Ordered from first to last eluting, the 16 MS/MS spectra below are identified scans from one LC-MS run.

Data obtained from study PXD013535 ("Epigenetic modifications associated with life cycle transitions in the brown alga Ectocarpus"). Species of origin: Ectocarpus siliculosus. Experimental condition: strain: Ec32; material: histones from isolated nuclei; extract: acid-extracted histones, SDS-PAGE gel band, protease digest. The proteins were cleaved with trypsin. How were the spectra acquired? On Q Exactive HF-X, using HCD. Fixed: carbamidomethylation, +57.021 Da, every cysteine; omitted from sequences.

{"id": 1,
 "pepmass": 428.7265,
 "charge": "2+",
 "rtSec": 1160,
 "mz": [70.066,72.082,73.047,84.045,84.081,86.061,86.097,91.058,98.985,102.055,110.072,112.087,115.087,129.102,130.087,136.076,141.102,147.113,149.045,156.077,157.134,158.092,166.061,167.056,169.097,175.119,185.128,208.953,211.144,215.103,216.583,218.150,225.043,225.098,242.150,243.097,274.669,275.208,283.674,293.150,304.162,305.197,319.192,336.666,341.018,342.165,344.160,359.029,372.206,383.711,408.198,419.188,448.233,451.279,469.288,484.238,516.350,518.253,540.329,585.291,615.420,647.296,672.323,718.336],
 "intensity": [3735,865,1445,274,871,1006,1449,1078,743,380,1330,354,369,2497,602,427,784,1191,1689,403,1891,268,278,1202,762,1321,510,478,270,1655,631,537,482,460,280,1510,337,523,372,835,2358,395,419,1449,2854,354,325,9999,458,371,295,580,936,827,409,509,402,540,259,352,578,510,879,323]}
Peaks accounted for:
  175.119 y1 +R
  448.233 y4 +AMA
  585.291 y5 +H
  293.150 y5^2
  672.323 y6 +S
  336.666 y6^2
  185.128 b2 +AI
  158.092 y1-NH3
  157.134 a2
  86.097 imm L/I
  110.072 imm H
  112.087 imm R-NH3
Peptide matches:
1) AISHAMAR (90%)
Looks chimeric with: RKPSPAEVDER [z=3] - y2 304.162, y3 419.188, b4 469.288, y4 518.253, y5 647.296, y6 718.336

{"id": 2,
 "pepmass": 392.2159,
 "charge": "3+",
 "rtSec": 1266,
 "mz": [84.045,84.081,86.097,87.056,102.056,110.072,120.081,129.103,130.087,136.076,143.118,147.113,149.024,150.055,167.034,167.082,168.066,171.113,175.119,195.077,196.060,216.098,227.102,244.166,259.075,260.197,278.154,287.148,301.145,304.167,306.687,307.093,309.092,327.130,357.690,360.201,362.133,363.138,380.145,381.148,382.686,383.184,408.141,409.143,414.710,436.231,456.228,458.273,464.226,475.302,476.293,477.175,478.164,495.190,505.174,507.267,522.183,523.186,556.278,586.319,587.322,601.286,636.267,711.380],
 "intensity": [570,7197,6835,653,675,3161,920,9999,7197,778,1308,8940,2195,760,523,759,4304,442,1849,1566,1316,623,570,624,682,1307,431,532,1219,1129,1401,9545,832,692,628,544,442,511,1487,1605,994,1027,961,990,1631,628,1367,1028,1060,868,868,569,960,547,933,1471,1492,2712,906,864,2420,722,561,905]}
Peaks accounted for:
  147.113 y1 +K
  464.226 b4
  601.286 b5 +H
  301.145 b5^2
  357.690 b6^2 +L
  414.710 b7^2 +N
  129.103 y1-H2O
  130.087 y1-NH3
  456.228 b8-H2O^2
  436.231 a4
  84.081 imm K-NH3
  86.097 imm L/I
  87.056 imm N
  110.072 imm H
  136.076 imm Y
Peptide matches:
1) RGSYHLNTVK (99%)

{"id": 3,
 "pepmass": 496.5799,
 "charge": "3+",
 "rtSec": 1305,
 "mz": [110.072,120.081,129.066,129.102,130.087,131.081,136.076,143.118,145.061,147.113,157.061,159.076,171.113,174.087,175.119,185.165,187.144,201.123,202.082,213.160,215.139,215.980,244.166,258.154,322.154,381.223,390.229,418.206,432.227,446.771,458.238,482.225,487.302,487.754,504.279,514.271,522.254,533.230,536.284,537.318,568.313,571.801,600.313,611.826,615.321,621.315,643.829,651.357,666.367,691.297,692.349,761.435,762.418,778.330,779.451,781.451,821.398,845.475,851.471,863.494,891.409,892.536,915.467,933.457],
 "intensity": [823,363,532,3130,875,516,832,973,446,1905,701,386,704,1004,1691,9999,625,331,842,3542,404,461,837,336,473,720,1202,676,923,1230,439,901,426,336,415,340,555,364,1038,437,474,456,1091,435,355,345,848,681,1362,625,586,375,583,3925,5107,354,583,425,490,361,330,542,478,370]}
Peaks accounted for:
  147.113 y1 +K
  244.166 y2 +P
  915.467 y8
  458.238 y8^2
  536.284 y10^2 +GV
  571.801 y11^2 +A
  600.313 y12^2 +G
  643.829 y13^2 +S
  202.082 b2 +NS
  129.102 y1-H2O
  130.087 y1-NH3
  851.471 y8-CH4SO
  568.313 y12-CH4SO^2
  611.826 y13-CH4SO^2
  174.087 a2
Peptide matches:
1) NSSGAGVEAM(ox)RPAPK (99%)

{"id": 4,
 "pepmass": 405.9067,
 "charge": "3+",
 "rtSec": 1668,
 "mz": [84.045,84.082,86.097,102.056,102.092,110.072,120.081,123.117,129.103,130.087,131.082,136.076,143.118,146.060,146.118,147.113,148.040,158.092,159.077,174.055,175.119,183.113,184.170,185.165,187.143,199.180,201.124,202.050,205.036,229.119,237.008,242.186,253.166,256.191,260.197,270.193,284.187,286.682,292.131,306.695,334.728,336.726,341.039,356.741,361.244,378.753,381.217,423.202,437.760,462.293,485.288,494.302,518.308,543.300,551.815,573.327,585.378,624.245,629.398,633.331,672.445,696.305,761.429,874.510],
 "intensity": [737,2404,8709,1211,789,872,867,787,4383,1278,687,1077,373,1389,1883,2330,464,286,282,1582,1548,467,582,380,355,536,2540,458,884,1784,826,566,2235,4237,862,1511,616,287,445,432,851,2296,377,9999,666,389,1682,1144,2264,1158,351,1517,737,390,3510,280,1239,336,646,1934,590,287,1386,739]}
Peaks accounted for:
  175.119 y1 +R
  518.308 y4 +SQK
  633.331 y5 +D
  761.429 y6 +K
  381.217 y6^2
  874.510 y7 +L
  437.760 y7^2
  494.302 y8^2 +I
  551.815 y9^2 +D
  229.119 b2 +ID
  158.092 y1-NH3
  543.300 y9-NH3^2
  201.124 a2
  84.045 imm Q-NH3
  84.082 imm K-NH3
  86.097 imm L/I
Peptide matches:
1) IDILKDSQKR (99%)

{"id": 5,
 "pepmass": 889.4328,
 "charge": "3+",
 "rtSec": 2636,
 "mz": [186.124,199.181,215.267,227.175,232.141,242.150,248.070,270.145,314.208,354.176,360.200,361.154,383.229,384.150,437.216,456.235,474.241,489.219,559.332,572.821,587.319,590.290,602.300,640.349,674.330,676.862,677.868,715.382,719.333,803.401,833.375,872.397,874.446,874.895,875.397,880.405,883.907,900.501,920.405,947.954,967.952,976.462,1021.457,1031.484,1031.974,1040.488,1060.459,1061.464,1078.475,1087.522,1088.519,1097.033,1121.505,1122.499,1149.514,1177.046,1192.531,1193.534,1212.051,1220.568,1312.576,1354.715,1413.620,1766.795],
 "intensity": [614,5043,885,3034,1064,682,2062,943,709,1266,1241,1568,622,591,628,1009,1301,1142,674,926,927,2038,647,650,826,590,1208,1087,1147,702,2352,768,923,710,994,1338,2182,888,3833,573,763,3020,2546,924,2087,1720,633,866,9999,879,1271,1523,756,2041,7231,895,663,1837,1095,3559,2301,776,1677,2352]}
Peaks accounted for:
  232.141 y2 +GR
  360.200 y3 +Q
  590.290 y5 +TE
  719.333 y6 +E
  833.375 y7 +N
  920.405 y8 +S
  1021.457 y9 +T
  1078.475 y10 +G
  1149.514 y11 +A
  1312.576 y12 +Y
  1413.620 y13 +T
  1766.795 y17
  883.907 y17^2
  947.954 y18^2 +K
  976.462 y19^2 +G
  1040.488 y20^2 +Q
  1097.033 y21^2 +L
  1177.046 y22^2 +C
  1220.568 y23^2 +S
  227.175 b2 +LL
  314.208 b3 +S
  474.241 b4 +C
  587.319 b5 +L
  715.382 b6 +Q
  900.501 b8 +GK
  1354.715 b13
  677.868 b13^2
  1060.459 y10-H2O
  1061.464 y10-NH3
  874.895 y17-H2O^2
  875.397 y17-NH3^2
  967.952 y19-NH3^2
  1031.484 y20-H2O^2
  1031.974 y20-NH3^2
  1088.519 y21-NH3^2
  1212.051 y23-NH3^2
  456.235 b4-H2O
  199.181 a2
  559.332 a5
  186.124 int. GK
  242.150 int. LQ
  248.070 int. SC
  354.176 int. PGAQ
  361.154 int. LSC
Peptide matches:
1) LLSCLQGKPGAQTYAGTSNETEQGR (99%)

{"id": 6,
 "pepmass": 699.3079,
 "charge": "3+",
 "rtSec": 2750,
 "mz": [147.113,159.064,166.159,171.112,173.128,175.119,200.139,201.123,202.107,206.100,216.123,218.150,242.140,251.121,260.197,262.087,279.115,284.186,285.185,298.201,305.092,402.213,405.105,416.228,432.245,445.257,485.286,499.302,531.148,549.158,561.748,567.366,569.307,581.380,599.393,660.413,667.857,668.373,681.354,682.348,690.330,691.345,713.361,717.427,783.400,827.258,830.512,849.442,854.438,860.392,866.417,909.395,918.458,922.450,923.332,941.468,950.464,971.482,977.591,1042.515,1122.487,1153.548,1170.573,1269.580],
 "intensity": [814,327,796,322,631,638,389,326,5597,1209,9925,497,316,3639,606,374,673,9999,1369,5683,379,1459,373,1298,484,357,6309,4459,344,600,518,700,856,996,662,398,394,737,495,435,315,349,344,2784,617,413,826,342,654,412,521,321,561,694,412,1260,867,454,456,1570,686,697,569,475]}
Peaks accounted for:
  147.113 y1 +K
  218.150 y2 +A
  432.245 y4 +DV
  569.307 y5 +H
  668.373 y6 +V
  783.400 y7 +D
  854.438 y8 +A
  941.468 y9 +S
  1042.515 y10 +T
  1170.573 y11 +Q
  909.395 y17^2
  279.115 b2 +MF
  200.139 y2-H2O
  201.123 y2-NH3
  1153.548 y11-NH3
  251.121 a2
Peptide matches:
1) MFSGCEDVQTSADVHDVAK (99%)

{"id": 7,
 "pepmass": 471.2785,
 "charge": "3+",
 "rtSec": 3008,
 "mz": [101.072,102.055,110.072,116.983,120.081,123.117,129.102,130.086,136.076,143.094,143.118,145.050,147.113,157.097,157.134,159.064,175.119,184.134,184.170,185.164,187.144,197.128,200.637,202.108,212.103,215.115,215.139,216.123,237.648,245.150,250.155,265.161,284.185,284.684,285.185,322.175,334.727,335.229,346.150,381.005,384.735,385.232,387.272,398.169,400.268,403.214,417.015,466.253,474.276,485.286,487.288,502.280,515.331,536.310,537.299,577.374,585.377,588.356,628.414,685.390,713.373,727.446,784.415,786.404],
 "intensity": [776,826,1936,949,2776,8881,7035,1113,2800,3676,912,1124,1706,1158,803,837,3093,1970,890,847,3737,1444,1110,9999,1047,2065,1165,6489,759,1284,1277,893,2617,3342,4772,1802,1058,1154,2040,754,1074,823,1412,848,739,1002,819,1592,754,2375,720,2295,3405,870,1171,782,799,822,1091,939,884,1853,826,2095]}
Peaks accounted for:
  175.119 y1 +R
  387.272 y3 +VI
  515.331 y4 +Q
  628.414 y5 +L
  403.214 b3 +RM(ox)V
  202.108 b3^2
  502.280 b4 +V
  713.373 b6 +PN
  784.415 b7 +A
  101.072 imm Q
Peptide matches:
1) RM(ox)VVPNALQVIR (99%)

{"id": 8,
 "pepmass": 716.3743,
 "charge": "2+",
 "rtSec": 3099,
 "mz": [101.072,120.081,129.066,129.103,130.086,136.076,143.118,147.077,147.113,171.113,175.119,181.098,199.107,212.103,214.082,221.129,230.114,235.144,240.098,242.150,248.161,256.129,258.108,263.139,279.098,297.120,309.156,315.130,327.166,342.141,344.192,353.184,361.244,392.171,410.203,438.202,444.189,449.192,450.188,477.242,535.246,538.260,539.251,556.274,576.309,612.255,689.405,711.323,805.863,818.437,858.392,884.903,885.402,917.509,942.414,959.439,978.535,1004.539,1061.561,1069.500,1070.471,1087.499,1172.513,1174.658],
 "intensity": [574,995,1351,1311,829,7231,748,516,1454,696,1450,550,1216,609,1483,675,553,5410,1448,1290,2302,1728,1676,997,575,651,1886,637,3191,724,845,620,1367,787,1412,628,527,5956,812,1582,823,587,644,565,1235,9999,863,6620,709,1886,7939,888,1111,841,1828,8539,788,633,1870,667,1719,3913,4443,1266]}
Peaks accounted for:
  175.119 y1 +R
  477.242 y5
  576.309 y6 +V
  818.437 y8 +EI
  917.509 y9 +V
  1004.539 y10 +S
  1061.561 y11 +G
  1174.658 y12 +L
  258.108 b2 +EQ
  240.098 b2-H2O
  353.184 b3-H2O
  410.203 b4-H2O
  230.114 a2
  101.072 imm Q
Peptide matches:
1) EQLGSVEIVGGSTR (90%)

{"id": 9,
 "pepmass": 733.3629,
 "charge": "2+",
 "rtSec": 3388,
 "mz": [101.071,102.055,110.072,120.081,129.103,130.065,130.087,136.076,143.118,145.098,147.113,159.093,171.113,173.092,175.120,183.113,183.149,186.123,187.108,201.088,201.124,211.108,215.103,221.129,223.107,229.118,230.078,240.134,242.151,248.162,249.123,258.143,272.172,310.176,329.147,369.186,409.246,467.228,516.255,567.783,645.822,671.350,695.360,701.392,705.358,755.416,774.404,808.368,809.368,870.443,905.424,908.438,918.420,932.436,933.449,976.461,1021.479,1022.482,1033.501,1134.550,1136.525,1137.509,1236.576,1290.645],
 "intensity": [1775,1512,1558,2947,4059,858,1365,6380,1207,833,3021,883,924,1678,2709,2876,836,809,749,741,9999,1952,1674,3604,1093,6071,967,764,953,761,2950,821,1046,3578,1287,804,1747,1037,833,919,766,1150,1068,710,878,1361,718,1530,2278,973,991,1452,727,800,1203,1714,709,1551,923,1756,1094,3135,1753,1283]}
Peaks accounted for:
  147.113 y1 +K
  248.162 y2 +T
  905.424 y9
  976.461 y10 +A
  249.123 b2 +TF
  129.103 y1-H2O
  130.087 y1-NH3
  221.129 a2
  101.071 imm Q
  120.081 imm F
Peptide matches:
1) TFLQADDAGLADTK (90%)

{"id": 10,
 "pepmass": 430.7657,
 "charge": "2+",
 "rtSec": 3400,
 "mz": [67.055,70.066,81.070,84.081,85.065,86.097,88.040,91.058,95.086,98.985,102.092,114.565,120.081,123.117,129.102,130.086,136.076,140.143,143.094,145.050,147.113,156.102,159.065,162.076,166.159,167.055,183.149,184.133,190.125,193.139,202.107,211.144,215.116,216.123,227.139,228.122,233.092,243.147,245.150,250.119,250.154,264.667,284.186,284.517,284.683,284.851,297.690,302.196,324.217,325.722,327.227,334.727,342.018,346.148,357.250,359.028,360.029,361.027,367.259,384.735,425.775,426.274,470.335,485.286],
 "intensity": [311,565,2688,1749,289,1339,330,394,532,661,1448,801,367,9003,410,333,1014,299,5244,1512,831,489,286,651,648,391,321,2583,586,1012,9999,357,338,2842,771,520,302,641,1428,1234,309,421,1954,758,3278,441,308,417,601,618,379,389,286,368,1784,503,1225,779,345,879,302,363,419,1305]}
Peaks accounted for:
  147.113 y1 +K
  357.250 y3 +PL
  470.335 y4 +I
  129.102 y1-H2O
  130.086 y1-NH3
  250.119 a2
  70.066 imm P
  84.081 imm K-NH3
  86.097 imm L/I
  136.076 imm Y
Peptide matches:
1) NYLIPLK (90%)

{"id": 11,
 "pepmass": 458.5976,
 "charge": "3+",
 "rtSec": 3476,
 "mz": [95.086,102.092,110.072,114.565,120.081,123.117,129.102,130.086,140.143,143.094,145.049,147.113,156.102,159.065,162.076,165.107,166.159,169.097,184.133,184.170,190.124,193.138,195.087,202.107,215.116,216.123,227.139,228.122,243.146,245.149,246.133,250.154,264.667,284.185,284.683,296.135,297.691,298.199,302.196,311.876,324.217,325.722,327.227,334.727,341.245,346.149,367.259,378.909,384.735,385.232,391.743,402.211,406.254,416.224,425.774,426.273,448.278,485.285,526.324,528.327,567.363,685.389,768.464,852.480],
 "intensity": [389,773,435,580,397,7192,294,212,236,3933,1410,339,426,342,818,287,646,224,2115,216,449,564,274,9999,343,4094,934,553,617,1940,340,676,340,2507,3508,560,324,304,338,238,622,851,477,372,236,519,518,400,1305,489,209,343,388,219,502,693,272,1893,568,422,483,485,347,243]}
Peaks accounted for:
  147.113 y1 +K
  448.278 y4 +STL
  852.480 y8
  129.102 y1-H2O
  130.086 y1-NH3
  110.072 imm H
  120.081 imm F
Peptide matches:
1) ITGHLSGFLSTLK (90%)

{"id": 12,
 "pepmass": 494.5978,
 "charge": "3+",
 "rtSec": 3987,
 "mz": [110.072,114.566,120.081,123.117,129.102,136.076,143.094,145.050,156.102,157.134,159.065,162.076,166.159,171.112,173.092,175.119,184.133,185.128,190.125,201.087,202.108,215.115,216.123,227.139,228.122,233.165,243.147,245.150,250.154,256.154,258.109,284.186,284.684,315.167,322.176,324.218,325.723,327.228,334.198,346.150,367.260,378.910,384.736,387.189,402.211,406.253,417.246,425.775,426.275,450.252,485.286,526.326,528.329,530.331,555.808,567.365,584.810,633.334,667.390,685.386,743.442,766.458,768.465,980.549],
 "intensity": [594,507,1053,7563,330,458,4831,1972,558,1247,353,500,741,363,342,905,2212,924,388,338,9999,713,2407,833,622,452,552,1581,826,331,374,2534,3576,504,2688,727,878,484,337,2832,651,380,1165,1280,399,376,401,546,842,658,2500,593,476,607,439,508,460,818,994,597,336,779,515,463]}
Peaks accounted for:
  175.119 y1 +R
  417.246 y3 +IE
  530.331 y4 +L
  667.390 y5 +H
  334.198 y5^2
  766.458 y6 +V
  980.549 y8 +DV
  584.810 y10^2 +GM
  185.128 b2 +IA
  157.134 a2
  110.072 imm H
Peptide matches:
1) IAEGMDVVHLIER (90%)

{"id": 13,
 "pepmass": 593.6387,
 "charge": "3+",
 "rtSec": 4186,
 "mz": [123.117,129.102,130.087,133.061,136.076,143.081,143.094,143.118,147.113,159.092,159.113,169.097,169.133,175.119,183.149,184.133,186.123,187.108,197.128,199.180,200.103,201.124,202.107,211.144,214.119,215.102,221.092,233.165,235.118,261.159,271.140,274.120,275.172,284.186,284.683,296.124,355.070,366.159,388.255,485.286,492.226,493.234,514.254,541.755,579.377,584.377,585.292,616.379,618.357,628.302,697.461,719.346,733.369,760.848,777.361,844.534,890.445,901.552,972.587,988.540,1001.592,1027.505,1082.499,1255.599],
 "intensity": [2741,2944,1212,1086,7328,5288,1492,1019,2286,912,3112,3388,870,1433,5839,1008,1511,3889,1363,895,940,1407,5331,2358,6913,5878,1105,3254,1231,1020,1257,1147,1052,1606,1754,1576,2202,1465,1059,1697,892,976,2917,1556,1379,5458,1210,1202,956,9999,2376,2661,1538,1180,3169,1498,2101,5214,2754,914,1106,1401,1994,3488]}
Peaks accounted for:
  147.113 y1 +K
  492.226 y4 +ESE
  777.361 y7 +GID
  890.445 y8 +I
  1027.505 y9 +H
  514.254 y9^2
  1255.599 y11 +PM
  628.302 y11^2
  733.369 y13^2 +PI
  215.102 b2 +VD
  129.102 y1-H2O
  130.087 y1-NH3
  187.108 a2
  366.159 int. PMH
Peptide matches:
1) VDVPIPMHIGIDESEK (99%)
Looks chimeric with: AAAAGFLPVLGAK [z=2] - b2 143.081, b3 214.119, y3 275.172, y4 388.255, y6 584.377, y7 697.461, y9 901.552, y10 972.587

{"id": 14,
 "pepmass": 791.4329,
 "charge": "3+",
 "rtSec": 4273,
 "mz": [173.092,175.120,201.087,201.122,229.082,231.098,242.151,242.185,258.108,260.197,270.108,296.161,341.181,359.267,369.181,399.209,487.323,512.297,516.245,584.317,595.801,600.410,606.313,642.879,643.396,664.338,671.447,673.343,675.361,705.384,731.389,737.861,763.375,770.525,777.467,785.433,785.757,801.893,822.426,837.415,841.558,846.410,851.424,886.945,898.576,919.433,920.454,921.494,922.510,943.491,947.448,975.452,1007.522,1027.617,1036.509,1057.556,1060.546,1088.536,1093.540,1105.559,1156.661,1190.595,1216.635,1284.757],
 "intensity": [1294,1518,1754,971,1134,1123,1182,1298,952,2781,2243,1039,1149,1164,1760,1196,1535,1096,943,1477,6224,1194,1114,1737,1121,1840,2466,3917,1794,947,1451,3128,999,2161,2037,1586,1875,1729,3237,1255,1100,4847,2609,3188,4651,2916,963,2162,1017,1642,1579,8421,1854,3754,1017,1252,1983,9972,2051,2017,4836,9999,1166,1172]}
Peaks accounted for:
  260.197 y2 +IK
  359.267 y3 +V
  487.323 y4 +Q
  600.410 y5 +I
  671.447 y6 +A
  770.525 y7 +V
  841.558 y8 +A
  898.576 y9 +G
  1027.617 y10 +E
  1156.661 y11 +E
  1284.757 y12 +K
  642.879 y12^2
  584.317 b5
  731.389 b6 +F
  846.410 b7 +D
  975.452 b8 +E
  1088.536 b9 +L
  1216.635 b10 +K
  673.343 b11^2 +E
  737.861 b12^2 +E
  801.893 b14^2 +GA
  851.424 b15^2 +V
  886.945 b16^2 +A
  943.491 b17^2 +I
  1007.522 b18^2 +Q
  242.185 y2-H2O
  664.338 b11-H2O^2
  1060.546 a9
  785.433 precursor-H2O^3
  785.757 precursor-NH3^3
  242.151 int. IQ
  258.108 int. EQ
Peptide matches:
1) RLGEQFDELKEEGAVAIQVIK (99%)

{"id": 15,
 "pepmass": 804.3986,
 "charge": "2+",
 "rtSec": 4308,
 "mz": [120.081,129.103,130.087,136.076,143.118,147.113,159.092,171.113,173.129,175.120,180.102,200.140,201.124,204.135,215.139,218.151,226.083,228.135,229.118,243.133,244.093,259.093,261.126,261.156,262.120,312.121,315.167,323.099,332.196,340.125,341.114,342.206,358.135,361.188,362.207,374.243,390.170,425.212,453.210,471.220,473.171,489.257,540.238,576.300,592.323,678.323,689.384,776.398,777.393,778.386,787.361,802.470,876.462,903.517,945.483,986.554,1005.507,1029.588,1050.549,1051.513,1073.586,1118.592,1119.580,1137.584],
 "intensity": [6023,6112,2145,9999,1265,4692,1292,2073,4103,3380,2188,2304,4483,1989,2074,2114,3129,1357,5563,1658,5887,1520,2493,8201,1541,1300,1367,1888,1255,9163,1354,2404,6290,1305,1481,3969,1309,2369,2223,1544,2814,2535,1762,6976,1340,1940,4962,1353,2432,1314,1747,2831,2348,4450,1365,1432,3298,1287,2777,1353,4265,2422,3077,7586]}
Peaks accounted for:
  147.113 y1 +K
  204.135 y2 +G
  261.156 y3 +G
  374.243 y4 +I
  576.300 y6 +SD
  689.384 y7 +L
  802.470 y8 +L
  903.517 y9 +T
  1050.549 y10 +M(ox)
  1137.584 y11 +S
  244.093 b2 +EN
  358.135 b3 +N
  471.220 b4 +L
  129.103 y1-H2O
  130.087 y1-NH3
  986.554 y10-CH4SO
  1073.586 y11-CH4SO
  1119.580 y11-H2O
  226.083 b2-H2O
  340.125 b3-H2O
  453.210 b4-H2O
  540.238 b5-H2O
  143.118 int. IG-CO
  171.113 int. IG
  173.129 int. LS-CO
  200.140 int. NL-CO
  201.124 int. LS
  215.139 int. TL
  228.135 int. NL
  229.118 int. DI
  315.167 int. NLS
Peptide matches:
1) ENNLSM(ox)TLLSDIGGK (99%)

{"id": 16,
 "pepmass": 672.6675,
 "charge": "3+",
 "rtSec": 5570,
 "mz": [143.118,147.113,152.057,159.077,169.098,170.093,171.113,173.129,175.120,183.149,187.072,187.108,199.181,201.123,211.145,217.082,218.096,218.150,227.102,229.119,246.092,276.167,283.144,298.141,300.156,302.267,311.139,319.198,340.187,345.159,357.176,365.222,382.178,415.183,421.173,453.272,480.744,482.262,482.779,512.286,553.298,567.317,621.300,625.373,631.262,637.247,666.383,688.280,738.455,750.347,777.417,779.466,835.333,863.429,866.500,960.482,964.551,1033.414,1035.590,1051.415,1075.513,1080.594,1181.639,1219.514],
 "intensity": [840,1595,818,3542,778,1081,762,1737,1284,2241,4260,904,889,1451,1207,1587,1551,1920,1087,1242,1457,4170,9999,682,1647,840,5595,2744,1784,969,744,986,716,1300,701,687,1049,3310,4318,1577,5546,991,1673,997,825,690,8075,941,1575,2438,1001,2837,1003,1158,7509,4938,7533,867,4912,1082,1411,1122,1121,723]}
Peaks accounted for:
  147.113 y1 +K
  218.150 y2 +A
  319.198 y3 +T
  482.262 y4 +Y
  553.298 y5 +A
  666.383 y6 +L
  779.466 y7 +I
  866.500 y8 +S
  1080.594 y10 +DV
  1181.639 y11 +T
  187.072 b2 +DA
  300.156 b3 +L
  415.183 b4 +D
  631.262 b6 +SE
  688.280 b7 +G
  1051.415 b10 +FTD
  201.123 y2-NH3
  1033.414 b10-H2O
  1219.514 b12-H2O
  159.077 a2
  421.173 int. SEGF
Peptide matches:
1) DALDSEGFTDVSILAYTAK (99%)